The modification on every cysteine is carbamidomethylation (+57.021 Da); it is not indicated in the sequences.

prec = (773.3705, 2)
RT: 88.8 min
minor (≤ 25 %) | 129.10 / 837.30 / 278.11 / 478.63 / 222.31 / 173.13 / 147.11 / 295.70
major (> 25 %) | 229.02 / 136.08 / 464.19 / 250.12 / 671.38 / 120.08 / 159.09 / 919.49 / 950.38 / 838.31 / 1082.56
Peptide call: NYWYFTPANLEK
Chance of being right: 90%
Runners-up: -
Molecular formula: C75H100N16O20; Calculated monoisotopic mass: 1544.7300 Da; Mass error: -2.3 ppm; Bond coverage: 5 of 11; Protein: Small G protein signaling modulator 1 (SGSM1, Q2NKQ1); Protein positions: 949-960; Protein's organism: Homo sapiens; Order not fixed by the main ion series: N1-Y2, F5-T6, P7-E11
Peak assignments: 136.08 = Imm-Y | 464.19 = b3 | 250.12 = a2 | 671.38 = y6 | 120.08 = Imm-F | 159.09 = Imm-W | 919.49 = y8 | 1082.56 = y9 | 129.10 = y1-H2O | 278.11 = b2 | 147.11 = y1

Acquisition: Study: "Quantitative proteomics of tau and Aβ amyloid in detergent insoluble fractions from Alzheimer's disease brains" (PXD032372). The sample material stems from Homo sapiens. Recorded for this sample: material: frontal cortex; clinical group: Alzheimer's disease. The proteins were cleaved with trypsin. Tandem mass spectra were obtained on Orbitrap Eclipse by means of HCD fragmentation.